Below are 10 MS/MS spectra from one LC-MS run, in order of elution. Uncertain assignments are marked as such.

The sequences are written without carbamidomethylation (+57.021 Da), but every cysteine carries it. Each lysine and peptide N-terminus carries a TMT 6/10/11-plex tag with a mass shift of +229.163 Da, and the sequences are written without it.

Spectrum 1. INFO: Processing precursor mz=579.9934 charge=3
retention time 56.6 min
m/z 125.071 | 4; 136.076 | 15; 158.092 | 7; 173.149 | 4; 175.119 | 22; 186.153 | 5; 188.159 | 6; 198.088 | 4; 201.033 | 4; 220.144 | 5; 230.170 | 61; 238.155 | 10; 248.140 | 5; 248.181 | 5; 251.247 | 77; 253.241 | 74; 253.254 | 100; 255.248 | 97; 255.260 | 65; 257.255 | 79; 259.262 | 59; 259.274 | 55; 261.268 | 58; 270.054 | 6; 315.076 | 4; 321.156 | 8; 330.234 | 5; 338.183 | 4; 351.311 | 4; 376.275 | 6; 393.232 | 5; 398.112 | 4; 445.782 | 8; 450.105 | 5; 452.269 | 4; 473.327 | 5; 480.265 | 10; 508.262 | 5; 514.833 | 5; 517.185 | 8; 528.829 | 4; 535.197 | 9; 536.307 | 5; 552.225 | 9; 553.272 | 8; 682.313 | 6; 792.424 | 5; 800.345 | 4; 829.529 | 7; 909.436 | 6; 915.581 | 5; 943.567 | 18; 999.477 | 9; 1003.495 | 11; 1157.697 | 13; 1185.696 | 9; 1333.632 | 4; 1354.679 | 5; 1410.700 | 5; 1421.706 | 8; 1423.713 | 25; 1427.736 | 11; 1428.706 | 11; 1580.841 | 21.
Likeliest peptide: QKNNIESQYR
Confidence: 0.90
Molecular formula: C69[13C]8H126N20[15N]2O23 | Calculated mass: 1736.9575 Da | Mass error: +0.5 ppm | Bonds covered: 6 of 9 | Order not shown by the fragments: Q1-N3, S7-Q8
Annotation:
136.076 → immonium Y
158.092 → y1-NH3
175.119 → y1
230.170 → whole tag
321.156 → y2-NH3
330.234 → a1
338.183 → y2
528.829 → b5 2+
553.272 → y4
682.313 → y5
829.529 → b3
909.436 → y7
915.581 → a4
943.567 → b4
1157.697 → a6
1185.696 → b6

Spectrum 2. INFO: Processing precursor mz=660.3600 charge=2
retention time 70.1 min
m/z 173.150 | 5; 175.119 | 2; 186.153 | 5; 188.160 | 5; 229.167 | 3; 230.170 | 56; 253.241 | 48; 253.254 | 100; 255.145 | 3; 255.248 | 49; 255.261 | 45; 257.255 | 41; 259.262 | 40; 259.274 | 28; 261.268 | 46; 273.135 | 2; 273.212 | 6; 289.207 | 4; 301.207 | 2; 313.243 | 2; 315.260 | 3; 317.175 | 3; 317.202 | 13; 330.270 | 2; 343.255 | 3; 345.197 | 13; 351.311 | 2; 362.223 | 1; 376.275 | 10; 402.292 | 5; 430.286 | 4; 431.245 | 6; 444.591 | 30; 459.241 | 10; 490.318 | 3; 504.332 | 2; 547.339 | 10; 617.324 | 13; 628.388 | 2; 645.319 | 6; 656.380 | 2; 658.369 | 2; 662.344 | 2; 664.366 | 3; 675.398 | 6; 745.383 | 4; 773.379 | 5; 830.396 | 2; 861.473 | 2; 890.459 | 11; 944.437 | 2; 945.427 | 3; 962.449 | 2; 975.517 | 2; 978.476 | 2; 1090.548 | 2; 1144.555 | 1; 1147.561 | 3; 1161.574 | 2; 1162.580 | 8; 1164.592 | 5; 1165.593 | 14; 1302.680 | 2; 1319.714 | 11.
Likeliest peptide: DNWQGNK
Confidence: 0.90
Molecular formula: C52[13C]8H92N14[15N]2O17 | Calculated mass: 1318.7035 Da | Mass error: +1.4 ppm | Bonds covered: 6 of 6 | Order not shown by the fragments: none
Annotation:
230.170 → whole tag
317.202 → a1
345.197 → b1
376.275 → y1
431.245 → y5 2+
459.241 → b2
490.318 → y2
547.339 → y3
617.324 → a3
645.319 → b3
658.369 → y4-NH3
675.398 → y4
745.383 → a4
773.379 → b4
830.396 → b5
861.473 → y5
944.437 → b6
975.517 → y6
1319.714 → parent

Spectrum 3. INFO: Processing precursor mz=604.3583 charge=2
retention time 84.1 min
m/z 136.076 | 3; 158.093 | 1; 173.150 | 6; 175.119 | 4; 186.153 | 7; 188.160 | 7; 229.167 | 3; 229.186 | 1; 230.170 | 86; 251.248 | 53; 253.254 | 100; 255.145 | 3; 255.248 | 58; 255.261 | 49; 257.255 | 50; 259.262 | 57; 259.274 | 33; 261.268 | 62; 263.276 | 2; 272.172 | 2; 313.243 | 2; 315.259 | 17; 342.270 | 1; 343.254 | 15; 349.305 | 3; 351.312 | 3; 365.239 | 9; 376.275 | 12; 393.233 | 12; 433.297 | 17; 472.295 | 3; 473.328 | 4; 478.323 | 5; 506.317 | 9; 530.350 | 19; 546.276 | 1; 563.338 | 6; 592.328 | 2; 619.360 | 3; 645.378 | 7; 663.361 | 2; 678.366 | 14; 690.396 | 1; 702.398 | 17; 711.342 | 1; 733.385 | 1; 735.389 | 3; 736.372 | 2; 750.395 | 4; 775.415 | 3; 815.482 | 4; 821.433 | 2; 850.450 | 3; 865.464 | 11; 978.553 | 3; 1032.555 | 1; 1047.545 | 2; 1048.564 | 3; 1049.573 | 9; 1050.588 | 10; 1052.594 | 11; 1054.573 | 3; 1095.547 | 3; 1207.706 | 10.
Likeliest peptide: IYGPDGK
Confidence: 0.80
Other contenders: IYGDPGK [0.10]
These differ by one swap of neighbours.
Annotation for the first candidate:
136.076 → immonium Y
230.170 → whole tag
315.259 → a1
343.254 → b1
376.275 → y1
433.297 → y2
478.323 → a2
506.317 → b2
563.338 → b3
645.378 → y4
702.398 → y5
775.415 → b5
865.464 → y6
1207.706 → parent

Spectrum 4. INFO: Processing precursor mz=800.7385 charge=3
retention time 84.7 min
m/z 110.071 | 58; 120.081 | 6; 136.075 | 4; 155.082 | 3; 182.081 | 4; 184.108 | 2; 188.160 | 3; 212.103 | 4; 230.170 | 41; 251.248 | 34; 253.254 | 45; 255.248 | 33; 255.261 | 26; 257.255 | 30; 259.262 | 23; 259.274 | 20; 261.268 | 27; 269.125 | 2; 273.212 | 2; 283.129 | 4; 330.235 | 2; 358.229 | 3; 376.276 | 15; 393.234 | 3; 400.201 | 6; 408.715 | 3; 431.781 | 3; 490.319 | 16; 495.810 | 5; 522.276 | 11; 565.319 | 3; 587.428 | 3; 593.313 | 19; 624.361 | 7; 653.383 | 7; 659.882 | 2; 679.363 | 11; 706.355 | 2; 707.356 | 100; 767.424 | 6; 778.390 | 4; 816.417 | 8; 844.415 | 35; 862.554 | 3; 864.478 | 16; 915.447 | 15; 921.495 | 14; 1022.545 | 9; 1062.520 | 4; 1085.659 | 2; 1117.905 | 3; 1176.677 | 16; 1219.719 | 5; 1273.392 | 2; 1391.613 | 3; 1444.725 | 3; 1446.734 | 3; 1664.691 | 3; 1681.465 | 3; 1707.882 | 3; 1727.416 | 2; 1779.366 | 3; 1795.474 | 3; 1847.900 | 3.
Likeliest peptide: YEANHAFTNTTGPNYNK
Confidence: 0.99
Molecular formula: C101[13C]8H160N26[15N]2O33 | Calculated mass: 2399.1912 Da | Mass error: +1.0 ppm | Bonds covered: 14 of 16 | Order not shown by the fragments: T8-T10
Annotation:
110.071 → immonium H
120.081 → immonium F
136.075 → immonium Y
155.082 → GP internal
184.108 → PN-CO internal
212.103 → PN internal
230.170 → whole tag
269.125 → GPN internal
376.276 → y1
393.234 → b1
490.319 → y2
522.276 → b2
565.319 → a3
593.313 → b3
653.383 → y3
679.363 → a4
707.356 → b4
767.424 → y4
816.417 → a5
844.415 → b5
864.478 → y5
915.447 → b6
921.495 → y6
1022.545 → y7
1062.520 → b7

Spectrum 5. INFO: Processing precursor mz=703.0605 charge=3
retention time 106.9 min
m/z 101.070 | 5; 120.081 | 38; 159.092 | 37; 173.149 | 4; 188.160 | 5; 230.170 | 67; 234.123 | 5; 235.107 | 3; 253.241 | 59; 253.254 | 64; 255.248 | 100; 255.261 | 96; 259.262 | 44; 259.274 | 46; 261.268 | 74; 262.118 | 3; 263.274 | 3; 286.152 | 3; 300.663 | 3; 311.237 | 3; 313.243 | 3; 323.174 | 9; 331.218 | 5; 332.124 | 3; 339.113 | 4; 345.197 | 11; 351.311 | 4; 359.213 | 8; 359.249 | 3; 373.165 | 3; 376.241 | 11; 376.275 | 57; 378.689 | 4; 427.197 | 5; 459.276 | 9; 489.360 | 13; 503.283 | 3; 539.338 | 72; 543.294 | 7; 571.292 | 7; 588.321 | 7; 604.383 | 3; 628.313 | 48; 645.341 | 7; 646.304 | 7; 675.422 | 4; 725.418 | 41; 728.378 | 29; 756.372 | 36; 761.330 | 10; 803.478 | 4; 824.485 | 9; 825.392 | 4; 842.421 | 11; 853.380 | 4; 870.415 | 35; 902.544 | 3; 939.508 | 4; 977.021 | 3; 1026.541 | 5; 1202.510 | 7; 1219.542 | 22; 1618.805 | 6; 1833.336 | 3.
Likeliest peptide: DWDDKSVQADIK
Confidence: 0.90
Molecular formula: C85[13C]12H154N19[15N]3O29 | Calculated mass: 2106.1566 Da | Mass error: +1.5 ppm | Bonds covered: 9 of 11 | Order not shown by the fragments: W2-D3, K5-S6
Annotation:
101.070 → immonium Q
159.092 → immonium W
230.170 → whole tag
345.197 → b1
359.249 → y1-NH3
376.275 → y1
489.360 → y2
503.283 → a2
604.383 → y3
646.304 → b3
675.422 → y4
761.330 → b4
803.478 → y5
902.544 → y6
1618.805 → b10

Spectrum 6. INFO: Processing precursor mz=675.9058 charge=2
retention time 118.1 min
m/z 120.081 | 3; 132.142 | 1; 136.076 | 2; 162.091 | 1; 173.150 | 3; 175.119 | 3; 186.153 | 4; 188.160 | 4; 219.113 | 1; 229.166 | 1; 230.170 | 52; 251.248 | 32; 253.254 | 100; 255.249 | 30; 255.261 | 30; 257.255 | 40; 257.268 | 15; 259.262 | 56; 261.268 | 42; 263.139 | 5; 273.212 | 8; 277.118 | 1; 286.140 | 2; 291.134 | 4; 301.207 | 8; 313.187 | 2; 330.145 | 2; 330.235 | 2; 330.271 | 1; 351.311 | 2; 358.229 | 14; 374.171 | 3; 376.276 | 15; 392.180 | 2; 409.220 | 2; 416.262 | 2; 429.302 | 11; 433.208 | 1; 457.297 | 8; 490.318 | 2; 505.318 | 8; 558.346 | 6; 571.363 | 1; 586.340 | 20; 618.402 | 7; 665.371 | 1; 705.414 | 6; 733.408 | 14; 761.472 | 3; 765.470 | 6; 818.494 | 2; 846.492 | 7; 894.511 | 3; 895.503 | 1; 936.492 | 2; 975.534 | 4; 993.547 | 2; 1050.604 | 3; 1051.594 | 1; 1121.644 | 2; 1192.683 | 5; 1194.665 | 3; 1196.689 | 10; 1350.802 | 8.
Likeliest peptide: AGVEFLEK
Confidence: 0.99
Molecular formula: C57[13C]8H105N11[15N]2O17 | Calculated mass: 1349.7960 Da | Mass error: +0.7 ppm | Bonds covered: 7 of 7 | Order not shown by the fragments: none
Annotation:
120.081 → immonium F
230.170 → whole tag
273.212 → a1
286.140 → GVE internal
301.207 → b1
330.235 → a2
358.229 → b2
376.276 → y1
429.302 → a3
433.208 → GVEF internal
457.297 → b3
505.318 → y2
558.346 → a4
586.340 → b4
618.402 → y3
705.414 → a5
733.408 → b5
765.470 → y4
818.494 → a6
846.492 → b6
894.511 → y5
975.534 → b7
1050.604 → y7
1350.802 → parent

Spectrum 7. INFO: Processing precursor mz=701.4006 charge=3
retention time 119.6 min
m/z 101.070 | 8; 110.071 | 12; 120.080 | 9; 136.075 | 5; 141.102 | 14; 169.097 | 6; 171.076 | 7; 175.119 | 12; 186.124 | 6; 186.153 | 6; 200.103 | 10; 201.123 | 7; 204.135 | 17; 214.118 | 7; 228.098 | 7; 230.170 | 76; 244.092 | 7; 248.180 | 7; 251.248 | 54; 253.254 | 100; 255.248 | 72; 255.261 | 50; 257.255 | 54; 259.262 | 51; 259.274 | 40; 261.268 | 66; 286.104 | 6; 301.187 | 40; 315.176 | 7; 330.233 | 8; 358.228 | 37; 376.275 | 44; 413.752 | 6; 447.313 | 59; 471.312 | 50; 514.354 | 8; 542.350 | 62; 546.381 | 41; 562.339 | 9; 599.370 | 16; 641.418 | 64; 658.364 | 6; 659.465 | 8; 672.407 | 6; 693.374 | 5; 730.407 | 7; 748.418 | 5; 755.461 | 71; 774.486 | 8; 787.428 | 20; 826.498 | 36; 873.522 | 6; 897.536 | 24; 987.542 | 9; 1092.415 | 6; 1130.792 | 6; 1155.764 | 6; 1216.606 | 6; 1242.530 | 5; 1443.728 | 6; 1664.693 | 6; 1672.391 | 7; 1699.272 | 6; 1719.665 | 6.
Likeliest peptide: QLAVNAAQDSTDLVAK
Confidence: 0.99
Molecular formula: C85[13C]8H158N22[15N]2O30 | Calculated mass: 2101.1785 Da | Mass error: +0.7 ppm | Bonds covered: 12 of 15 | Order not shown by the fragments: Q8-T11
Annotation:
101.070 → immonium Q
230.170 → whole tag
330.233 → y4 2+
358.228 → b1
376.275 → y1
447.313 → y2
471.312 → b2
514.354 → a3
542.350 → b3
546.381 → y3
641.418 → b4
659.465 → y4
755.461 → b5
774.486 → y5
826.498 → b6
897.536 → b7
1443.728 → b12

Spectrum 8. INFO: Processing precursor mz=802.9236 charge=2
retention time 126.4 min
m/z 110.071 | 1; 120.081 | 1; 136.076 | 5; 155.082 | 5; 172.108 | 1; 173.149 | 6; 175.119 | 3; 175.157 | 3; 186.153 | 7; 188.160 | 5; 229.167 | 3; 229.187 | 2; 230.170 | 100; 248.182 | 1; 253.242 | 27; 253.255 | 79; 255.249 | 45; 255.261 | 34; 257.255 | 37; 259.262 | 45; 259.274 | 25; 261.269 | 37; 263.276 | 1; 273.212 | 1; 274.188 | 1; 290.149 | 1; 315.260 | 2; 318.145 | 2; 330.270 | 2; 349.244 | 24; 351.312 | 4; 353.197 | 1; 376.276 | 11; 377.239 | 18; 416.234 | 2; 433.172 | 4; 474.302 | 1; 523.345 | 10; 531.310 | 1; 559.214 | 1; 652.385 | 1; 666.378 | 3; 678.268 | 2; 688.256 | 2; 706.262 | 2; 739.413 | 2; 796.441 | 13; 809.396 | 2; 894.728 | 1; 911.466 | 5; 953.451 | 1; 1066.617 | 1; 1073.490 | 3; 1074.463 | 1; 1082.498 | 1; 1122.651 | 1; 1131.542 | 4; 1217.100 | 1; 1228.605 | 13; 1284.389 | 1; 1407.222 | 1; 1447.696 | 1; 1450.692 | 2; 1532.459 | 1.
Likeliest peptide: FPGYDGSEFK
Confidence: 0.99
Molecular formula: C70[13C]8H111N13[15N]2O21 | Calculated mass: 1603.8288 Da | Mass error: +2.4 ppm | Bonds covered: 9 of 9 | Order not shown by the fragments: none
Annotation:
120.081 → immonium F
136.076 → immonium Y
230.170 → whole tag
349.244 → a1
376.276 → y1
377.239 → b1
523.345 → y2
531.310 → b3
652.385 → y3
739.413 → y4
796.441 → y5
809.396 → b5
911.466 → y6
953.451 → b7
1082.498 → b8
1131.542 → y8
1228.605 → y9

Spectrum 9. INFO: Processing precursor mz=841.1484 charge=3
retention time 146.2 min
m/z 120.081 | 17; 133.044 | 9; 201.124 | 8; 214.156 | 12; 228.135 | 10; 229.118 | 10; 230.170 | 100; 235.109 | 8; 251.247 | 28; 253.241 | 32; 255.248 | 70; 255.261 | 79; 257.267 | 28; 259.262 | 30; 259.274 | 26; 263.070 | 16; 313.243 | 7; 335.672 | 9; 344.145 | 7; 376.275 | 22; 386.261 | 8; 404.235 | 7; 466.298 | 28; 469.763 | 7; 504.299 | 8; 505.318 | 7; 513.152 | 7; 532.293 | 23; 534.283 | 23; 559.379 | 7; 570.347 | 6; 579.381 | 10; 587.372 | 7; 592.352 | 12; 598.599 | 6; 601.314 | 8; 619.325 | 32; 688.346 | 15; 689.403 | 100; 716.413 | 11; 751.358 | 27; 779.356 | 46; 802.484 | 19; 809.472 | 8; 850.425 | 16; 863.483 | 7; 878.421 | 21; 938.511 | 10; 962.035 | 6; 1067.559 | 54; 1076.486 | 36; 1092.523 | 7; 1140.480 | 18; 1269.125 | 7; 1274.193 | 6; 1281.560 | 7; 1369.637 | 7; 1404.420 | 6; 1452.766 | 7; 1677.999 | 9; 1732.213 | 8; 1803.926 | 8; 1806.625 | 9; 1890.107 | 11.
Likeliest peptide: VHLTEEEIAGGLQIIPSEK
Confidence: 0.99
Molecular formula: C107[13C]8H191N25[15N]2O35 | Calculated mass: 2520.4205 Da | Mass error: +1.1 ppm | Bonds covered: 10 of 18 | Order not shown by the fragments: V1-H2, T4-E5, I8-I14
Annotation:
228.135 → GGL internal
230.170 → whole tag
376.275 → y1
466.298 → b2
469.763 → b6 2+
505.318 → y2
534.283 → b7 2+
570.347 → y8-NH3 2+
579.381 → b3
592.352 → y3
689.403 → y4
802.484 → y5
809.472 → b5
938.511 → b6
1067.559 → b7

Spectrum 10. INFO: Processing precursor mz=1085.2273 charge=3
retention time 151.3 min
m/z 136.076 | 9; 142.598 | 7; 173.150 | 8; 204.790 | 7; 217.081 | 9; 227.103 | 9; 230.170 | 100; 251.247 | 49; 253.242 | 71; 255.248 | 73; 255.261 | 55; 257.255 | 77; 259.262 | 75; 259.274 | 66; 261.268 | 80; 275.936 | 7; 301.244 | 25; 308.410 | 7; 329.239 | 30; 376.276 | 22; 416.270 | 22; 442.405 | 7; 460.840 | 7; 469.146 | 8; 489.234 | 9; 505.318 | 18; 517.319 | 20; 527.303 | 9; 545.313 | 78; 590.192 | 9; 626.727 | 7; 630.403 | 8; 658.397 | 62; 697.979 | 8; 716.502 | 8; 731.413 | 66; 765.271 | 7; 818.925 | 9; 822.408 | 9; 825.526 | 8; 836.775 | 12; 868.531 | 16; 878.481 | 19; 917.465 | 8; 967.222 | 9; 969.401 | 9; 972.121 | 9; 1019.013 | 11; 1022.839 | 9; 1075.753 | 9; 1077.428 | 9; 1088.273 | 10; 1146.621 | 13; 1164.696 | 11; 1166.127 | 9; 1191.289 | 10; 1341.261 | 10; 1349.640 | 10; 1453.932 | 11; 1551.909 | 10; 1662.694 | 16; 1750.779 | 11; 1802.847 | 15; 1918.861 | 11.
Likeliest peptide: VSELPIYDNPEDRYEVQVFPEEK
Confidence: 0.90
Molecular formula: C142[13C]8H227N31[15N]2O47 | Calculated mass: 3252.6596 Da | Mass error: +0.1 ppm | Bonds covered: 10 of 22 | Order not shown by the fragments: P5-I6, Y7-D8, N9-V18, P20-E21
Annotation:
136.076 → immonium Y
230.170 → whole tag
301.244 → a1
329.239 → b1
376.276 → y1
416.270 → b2
489.234 → PIYD internal
505.318 → y2
517.319 → a3
527.303 → b3-H2O
545.313 → b3
630.403 → a4
658.397 → b4
731.413 → y4
868.531 → b6
878.481 → y5
1146.621 → b8

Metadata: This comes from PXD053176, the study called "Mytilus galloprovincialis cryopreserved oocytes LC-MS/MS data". This one is from Mytilus galloprovincialis. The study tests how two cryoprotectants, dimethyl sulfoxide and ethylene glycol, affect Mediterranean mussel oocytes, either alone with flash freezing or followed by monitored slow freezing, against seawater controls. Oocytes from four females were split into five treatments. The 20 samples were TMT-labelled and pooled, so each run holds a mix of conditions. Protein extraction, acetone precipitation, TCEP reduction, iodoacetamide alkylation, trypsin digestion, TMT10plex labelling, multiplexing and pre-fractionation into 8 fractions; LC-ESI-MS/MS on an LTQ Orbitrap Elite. Experimental condition: material: oocytes; multiplexed conditions: seawater control, DMSO 1.5 M, ethylene glycol 1.5 M, each cryoprotectant with flash freezing or monitored slow freezing; fraction: 4. Peptides were generated by digestion with trypsin. Acquisition instrument: LTQ Orbitrap Elite.